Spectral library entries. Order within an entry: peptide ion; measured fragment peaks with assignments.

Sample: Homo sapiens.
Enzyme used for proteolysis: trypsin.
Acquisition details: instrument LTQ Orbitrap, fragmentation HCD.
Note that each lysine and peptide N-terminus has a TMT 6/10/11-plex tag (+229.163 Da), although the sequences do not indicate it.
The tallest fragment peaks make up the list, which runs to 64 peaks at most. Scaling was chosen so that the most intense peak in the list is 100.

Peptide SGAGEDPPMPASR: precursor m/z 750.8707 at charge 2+
110.07 [2], 112.09 [2] <immonium R-NH3>, 115.09 [1], 116.07 [1], 141.10 [2] <int. PA-CO>,
158.09 [2] <y1-NH3>, 167.12 [1] <int. PP-CO>, 169.10 [2] <int. PA>, 173.15 [1], 175.12 [10] <y1>,
175.16 [2], 186.15 [1], 188.16 [2], 195.11 [2] <int. PP>, 202.12 [1],
229.10 [1] <int. PM>, 230.17 [18] <tag ion>, 245.12 [2] <y2-NH3>, 248.18 [1], 256.13 [2] <int. PAS>,
262.15 [1] <y2>, 273.16 [2], 289.21 [4] <a1>, 308.14 [1], 316.16 [1] <y3-NH3>,
317.20 [7] <b1>, 326.15 [4] <int. PPM>, 342.18 [1], 346.23 [1] <a2>, 370.21 [3],
374.22 [5] <b2>, 413.21 [9] <y4-NH3>, 417.27 [4] <a3>, 422.21 [2], 430.24 [7] <y4>,
445.26 [5] <b3>, 460.22 [2], 466.25 [1], 494.24 [1] <int. PPMPA>, 502.28 [4] <b4>,
510.27 [2], 561.28 [2] <y5>, 581.28 [3] <int. PPMPAS>, 598.30 [2], 599.29 [5],
603.33 [5] <a5>, 631.33 [10] <b5>, 641.30 [1] <y6-NH3>, 648.35 [1], 658.33 [3] <y6>,
674.37 [8], 695.36 [5], 719.33 [1], 728.34 [3] <b6-H2O>, 737.38 [6] <y7-H2O>,
738.36 [14] <y7-NH3>, 745.35 [2], 746.35 [58] <b6>, 755.39 [100] <y7>, 843.40 [3] <b7>,
1071.50 [1] <b9>, 1342.62 [2], 1343.61 [2]
Confidence: secure, 99%

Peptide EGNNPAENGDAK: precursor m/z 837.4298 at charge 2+
169.10 [4] <int. PA>, 171.22 [4], 171.30 [5], 171.36 [4], 171.43 [4],
171.53 [4], 173.15 [5], 175.16 [4], 176.16 [9], 188.16 [12],
227.43 [6], 229.17 [7], 230.17 [100] <tag ion>, 249.09 [4], 331.22 [21] <a1>,
359.21 [33] <b1>, 376.28 [32] <y1>, 388.24 [5] <a2>, 416.23 [14] <b2>, 433.26 [6],
447.31 [100] <y2>, 502.28 [18] <a3>, 530.28 [33] <b3>, 562.34 [13] <y3>, 584.23 [4] <int. PAENGD>,
599.30 [14], 616.33 [42] <a4>, 619.36 [15] <y4>, 627.29 [10] <b4-NH3>, 644.32 [77] <b4>,
716.38 [6] <y5-NH3>, 733.40 [31] <y5>, 741.37 [11] <b5>, 743.39 [4], 784.41 [11] <a6>,
795.38 [6] <b6-NH3>, 801.37 [4], 812.41 [20] <b6>, 828.42 [4] <precursor-H2O^2>, 828.92 [30] <precursor-NH3^2>,
844.44 [11] <y6-H2O>, 862.45 [17] <y6>, 873.41 [8], 876.43 [4], 887.25 [4],
913.46 [7] <a7>, 933.48 [11] <y7>, 941.45 [24] <b7>, 1012.53 [6] <y8-H2O>, 1013.52 [5] <y8-NH3>,
1030.54 [54] <y8>, 1055.50 [9] <b8>, 1112.51 [4] <b9>, 1144.59 [6] <y9>, 1210.52 [9] <b10-NH3>,
1227.54 [26] <b10>, 1315.65 [9] <y11>, 1316.61 [5], 1427.66 [4], 1498.70 [6],
1499.70 [9], 1515.73 [9], 1516.72 [23], 1519.74 [11]
Confidence: secure, 99%

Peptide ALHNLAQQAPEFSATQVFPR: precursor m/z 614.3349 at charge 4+
110.07 [29] <immonium H>, 120.08 [97] <immonium F>, 136.08 [8], 155.08 [6], 169.13 [8],
175.12 [25] <y1>, 199.11 [21] <int. PE-CO>, 200.10 [8] <int. AQ>, 212.07 [7], 227.10 [40] <int. PE>,
230.11 [14] <int. TQ>, 230.17 [83] <tag ion>, 240.10 [6], 248.18 [13], 255.15 [24] <y2-NH3>,
262.18 [7], 272.17 [27] <y2>, 276.18 [26] <b3^2>, 301.21 [9] <b1>, 328.16 [7] <int. AQQ>,
333.20 [100] <b4^2>, 343.25 [7], 367.23 [6], 374.17 [7] <int. PEF>, 375.75 [22],
376.27 [33], 386.26 [11], 389.74 [64] <b5^2>, 402.21 [8] <y3-NH3>, 414.29 [20] <b2>,
419.24 [24] <y3>, 425.26 [46] <b6^2>, 433.77 [13], 443.19 [7], 475.29 [8],
489.29 [54] <b7^2>, 489.36 [24], 497.80 [29], 501.28 [11] <y4-NH3>, 515.34 [11],
518.31 [31] <y4>, 529.32 [11], 544.81 [10] <b8-NH3^2>, 551.35 [24] <b3>, 553.32 [41] <b8^2>,
580.32 [8] <b9-NH3^2>, 586.38 [30], 588.84 [30] <b9^2>, 604.39 [13], 629.34 [9] <y5-NH3>,
646.37 [22] <y5>, 665.39 [19] <b4>, 747.42 [27] <y6>, 778.48 [18] <b5>, 800.50 [7],
801.51 [17], 818.45 [15] <y7>, 849.52 [22] <b6>, 887.47 [6] <y8-H2O>, 905.49 [15] <y8>,
977.57 [12] <b7>, 1052.55 [8] <y9>, 1105.63 [7] <b8>, 1176.67 [8] <b9>
Confidence: secure, 99%

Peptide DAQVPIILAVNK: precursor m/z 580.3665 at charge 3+
120.08 [3], 136.08 [1], 143.12 [6] <int. AV-CO>, 157.13 [3] <int. LA-CO>, 171.11 [2] <int. AV>,
175.16 [1], 183.15 [18] <int. PI-CO>, 185.13 [3] <int. LA>, 188.16 [2], 199.18 [5] <int. II-CO>,
211.14 [15] <int. PI>, 227.18 [4] <int. II>, 230.17 [25] <tag ion>, 272.65 [4], 298.21 [2] <int. ILA>,
313.24 [1], 322.18 [9], 324.23 [6] <int. PII>, 330.27 [2], 343.25 [2],
345.20 [4] <b1>, 370.71 [18], 376.28 [20] <y1>, 386.26 [2], 388.24 [2] <a2>,
416.23 [7] <b2>, 427.25 [2], 433.26 [5], 465.78 [2], 473.29 [7] <y2-NH3>,
485.33 [2], 489.32 [1], 490.32 [47] <y2>, 490.36 [2], 501.29 [3],
516.30 [6] <a3>, 543.29 [3], 544.29 [62] <b3>, 566.83 [1], 572.36 [2] <y3-NH3>,
589.33 [2], 589.39 [32] <y3>, 615.37 [12] <a4>, 615.42 [1], 625.35 [2] <b4-H2O>,
642.36 [4], 643.36 [100] <b4>, 660.42 [27] <y4>, 674.36 [1], 740.41 [9] <b5>,
757.47 [1], 773.51 [14] <y5>, 825.50 [8] <a6>, 852.50 [2], 853.50 [48] <b6>,
853.60 [1], 886.59 [3] <y6>, 938.58 [1], 966.58 [10] <b7>
Confidence: secure, 99%

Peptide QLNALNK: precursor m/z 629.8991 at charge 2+
110.07 [31], 112.09 [3], 116.07 [3], 120.08 [4], 136.08 [11],
141.10 [3], 158.09 [4], 173.07 [6], 173.15 [4], 175.12 [18],
175.16 [6], 185.09 [15], 186.15 [5], 188.16 [11], 213.09 [10],
230.17 [100] <tag ion>, 231.10 [5], 247.18 [3], 248.18 [48], 257.10 [4],
272.17 [11], 273.21 [4], 298.10 [3], 301.21 [5], 315.26 [3],
317.20 [7], 330.23 [7] <a1>, 343.25 [5], 345.20 [4], 358.14 [3],
358.23 [14] <b1>, 376.28 [36] <y1>, 386.14 [4], 393.23 [6], 402.29 [4],
430.29 [14], 447.31 [5], 464.78 [4], 471.31 [6] <b2>, 473.33 [15],
489.36 [3], 490.32 [7] <y2>, 491.30 [9], 500.30 [5], 501.32 [3],
530.35 [12], 558.35 [35], 585.35 [6] <b3>, 598.33 [6], 601.39 [5],
603.40 [4] <y3>, 606.33 [9], 656.39 [5] <b4>, 674.44 [3] <y4>, 675.33 [4],
684.42 [4], 769.48 [4] <b5>, 770.40 [5], 788.48 [3] <y5>, 826.41 [5],
827.42 [11], 901.57 [5] <y6>, 1100.66 [3], 1101.67 [7]
Confidence: secure, 99%

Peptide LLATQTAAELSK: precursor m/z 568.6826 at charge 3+
110.07 [18], 115.09 [4] <int. AA-CO>, 120.08 [11], 143.08 [5] <int. AA>, 145.10 [5] <int. AT-CO>,
155.08 [5] <int. AT-H2O>, 167.08 [5], 173.09 [15] <int. AT>, 175.12 [15], 195.08 [7],
197.13 [4], 201.09 [13] <int. AE>, 212.10 [20] <int. TQ-H2O>, 230.11 [6] <int. TQ>, 230.17 [57] <tag ion>,
248.18 [9], 305.71 [20], 313.15 [11], 314.22 [7], 314.72 [4],
315.26 [4] <a1>, 337.24 [6], 343.25 [20] <b1>, 344.21 [7] <y4-H2O^2>, 351.24 [4],
369.74 [12], 376.28 [45] <y1>, 402.75 [6], 411.26 [13], 420.26 [49],
429.27 [10], 433.27 [6], 441.78 [5], 455.78 [6], 456.34 [39] <b2>,
462.30 [4], 463.31 [100] <y2>, 464.28 [7], 506.83 [5], 520.83 [7],
527.38 [68] <b3>, 576.39 [48] <y3>, 584.40 [4], 594.37 [6], 610.41 [25] <b4-H2O>,
628.42 [53] <b4>, 645.45 [6], 658.88 [9], 687.43 [12] <y4-H2O>, 705.44 [21] <y4>,
721.37 [9], 728.49 [6] <a5>, 738.47 [5] <b5-H2O>, 756.48 [27] <b5>, 773.46 [8],
773.95 [9], 776.47 [25] <y5>, 834.49 [4], 839.52 [20] <b6-H2O>, 847.51 [6] <y6>,
857.53 [11] <b6>, 928.57 [6] <b7>, 999.61 [5] <b8>, 1002.57 [9]
Confidence: secure, 99%